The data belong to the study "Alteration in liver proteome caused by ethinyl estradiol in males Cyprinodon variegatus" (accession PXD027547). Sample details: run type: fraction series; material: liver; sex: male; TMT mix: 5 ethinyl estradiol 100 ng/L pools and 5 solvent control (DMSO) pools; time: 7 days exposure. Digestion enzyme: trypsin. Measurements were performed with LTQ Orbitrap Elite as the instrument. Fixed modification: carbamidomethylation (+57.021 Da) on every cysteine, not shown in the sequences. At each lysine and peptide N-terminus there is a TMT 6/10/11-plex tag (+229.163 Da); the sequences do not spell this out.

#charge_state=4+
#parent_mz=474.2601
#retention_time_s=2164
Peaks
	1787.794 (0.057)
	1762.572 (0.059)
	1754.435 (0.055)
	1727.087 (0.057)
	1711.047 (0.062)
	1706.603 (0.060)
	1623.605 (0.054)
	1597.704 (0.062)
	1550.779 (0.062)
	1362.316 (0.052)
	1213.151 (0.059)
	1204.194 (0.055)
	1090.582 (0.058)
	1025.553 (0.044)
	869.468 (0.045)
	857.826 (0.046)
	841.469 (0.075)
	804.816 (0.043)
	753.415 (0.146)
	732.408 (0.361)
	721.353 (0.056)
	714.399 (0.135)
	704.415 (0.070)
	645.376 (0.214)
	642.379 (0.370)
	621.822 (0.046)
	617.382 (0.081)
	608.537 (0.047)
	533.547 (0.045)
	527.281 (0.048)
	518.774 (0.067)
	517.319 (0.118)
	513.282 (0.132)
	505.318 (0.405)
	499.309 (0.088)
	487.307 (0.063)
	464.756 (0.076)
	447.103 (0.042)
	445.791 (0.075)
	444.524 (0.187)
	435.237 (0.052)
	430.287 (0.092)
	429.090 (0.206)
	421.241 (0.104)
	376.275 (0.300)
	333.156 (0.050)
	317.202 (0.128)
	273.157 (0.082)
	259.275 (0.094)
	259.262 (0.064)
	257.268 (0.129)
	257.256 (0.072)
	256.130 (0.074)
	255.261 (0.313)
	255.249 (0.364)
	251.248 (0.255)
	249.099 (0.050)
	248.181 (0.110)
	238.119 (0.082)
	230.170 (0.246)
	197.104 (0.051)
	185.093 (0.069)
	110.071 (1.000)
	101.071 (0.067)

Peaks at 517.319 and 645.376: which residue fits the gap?
The match is glutamine (Q): gap 128.057, residue mass 128.059.

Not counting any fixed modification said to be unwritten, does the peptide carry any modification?
Modifications to report: none.

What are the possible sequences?
SLSQSHPSAQHEK
Conf.: near certain
Also possible: nothing close

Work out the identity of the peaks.
| m/z | ion |
|---|---|
| 376.275 | y1 +K |
| 505.318 | y2 +E |
| 642.379 | y3 +H |
| 841.469 | y5 +AQ |
| 421.241 | y5²⁺ |
| 464.756 | y6²⁺ +S |
| 1025.553 | y7 +P |
| 513.282 | y7²⁺ |
| 317.202 | b1 +S |
| 430.287 | b2 +L |
| 517.319 | b3 +S |
| 645.376 | b4 +Q |
| 732.408 | b5 +S |
| 869.468 | b6 +H |
| 435.237 | b6²⁺ |
| 527.281 | b8²⁺ +PS |
| 487.307 | y2-H2O |
| 753.415 | y4-NH3 |
| 499.309 | b3-H2O |
| 714.399 | b5-H2O |
| 617.382 | a4 |
| 704.415 | a5 |
| 185.093 | int PS |
| 238.119 | int PSA-H2O |
| 256.130 | int PSA |
| 101.071 | imm Q |
| 110.071 | imm H |
| 230.170 | cleaved tag |

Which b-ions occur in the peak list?
b1, b2, b3, b4, b5, b6 and b8.

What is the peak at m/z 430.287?
m/z 430.287 corresponds to b2, i.e. the first 2 residues (SL), charge 1+.